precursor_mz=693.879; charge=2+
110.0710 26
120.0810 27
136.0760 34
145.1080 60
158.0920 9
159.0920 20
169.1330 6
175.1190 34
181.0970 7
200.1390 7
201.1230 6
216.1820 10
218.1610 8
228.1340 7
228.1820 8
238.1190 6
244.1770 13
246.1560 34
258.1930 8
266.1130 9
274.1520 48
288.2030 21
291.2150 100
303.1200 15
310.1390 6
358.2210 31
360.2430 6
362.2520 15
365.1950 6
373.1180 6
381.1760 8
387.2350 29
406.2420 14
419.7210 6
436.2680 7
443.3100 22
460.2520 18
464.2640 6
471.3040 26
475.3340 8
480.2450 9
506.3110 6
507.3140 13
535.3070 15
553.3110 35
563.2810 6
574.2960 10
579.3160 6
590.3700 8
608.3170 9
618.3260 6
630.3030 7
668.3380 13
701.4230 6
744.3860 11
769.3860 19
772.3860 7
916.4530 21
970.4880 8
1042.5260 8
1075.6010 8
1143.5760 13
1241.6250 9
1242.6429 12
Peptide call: [+144.1021]-VNLFTDFDK[+144.1021], 0.99
PTMs: an iTRAQ 4-plex tag on the N-terminus and an iTRAQ 4-plex tag on K9
Molecular formula: C59[13C]6H99N13[15N]2O18
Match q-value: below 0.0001
Protein: Eukaryotic translation initiation factor 3 subunit B (Eif3b, Q8JZQ9)
Protein's organism: Mus musculus
Order not fixed by the main ion series: none
Assignments: y1 = 291.2150 | y2 = 406.2420 | y3 = 553.3110 | y4 = 668.3380 | y5 = 769.3860 | y6 = 916.4530 | y8 = 1143.5760 | b1 = 244.1770 | b2 = 358.2210 | b3 = 471.3040 | a1 = 216.1820 | a3 = 443.3100 | immonium F = 120.0810 | intact tag = 145.1080

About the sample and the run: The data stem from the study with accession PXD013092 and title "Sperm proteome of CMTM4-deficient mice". The sample is from Mus musculus. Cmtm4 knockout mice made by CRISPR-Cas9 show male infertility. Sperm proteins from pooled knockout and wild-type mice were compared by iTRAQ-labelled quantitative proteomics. Experimental condition: material: sperm; itraq mix: Cmtm4 knockout and wild type. The digestion used trypsin. The instrument used was Q Exactive.